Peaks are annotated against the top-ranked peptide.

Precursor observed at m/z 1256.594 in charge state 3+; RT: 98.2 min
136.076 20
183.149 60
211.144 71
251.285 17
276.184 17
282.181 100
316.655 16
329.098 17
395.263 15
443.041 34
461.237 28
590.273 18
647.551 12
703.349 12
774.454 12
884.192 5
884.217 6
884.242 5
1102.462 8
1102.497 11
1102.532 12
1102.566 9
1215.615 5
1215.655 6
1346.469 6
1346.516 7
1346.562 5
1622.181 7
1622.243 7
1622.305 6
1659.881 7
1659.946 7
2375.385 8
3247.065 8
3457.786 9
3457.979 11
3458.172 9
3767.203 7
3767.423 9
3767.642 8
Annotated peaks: imm Y 136.076, y4 461.237, y5 590.273, y6 703.349, y10 1102.532, y11 1215.615
Potential peptides:
#1 FC[Carbamidomethyl]M[Oxidation]DAGLDYVSC[Carbamidomethyl]SSYSVPIALLSIAQAEIENAEK (uncertain, 60%)
Neutral mass: 3766.760 Da

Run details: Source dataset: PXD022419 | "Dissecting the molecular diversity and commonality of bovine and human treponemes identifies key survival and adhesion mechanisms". Sample conditions: material: cell pellet. For digestion, trypsin was used. What were the spectra measured on? Q Exactive.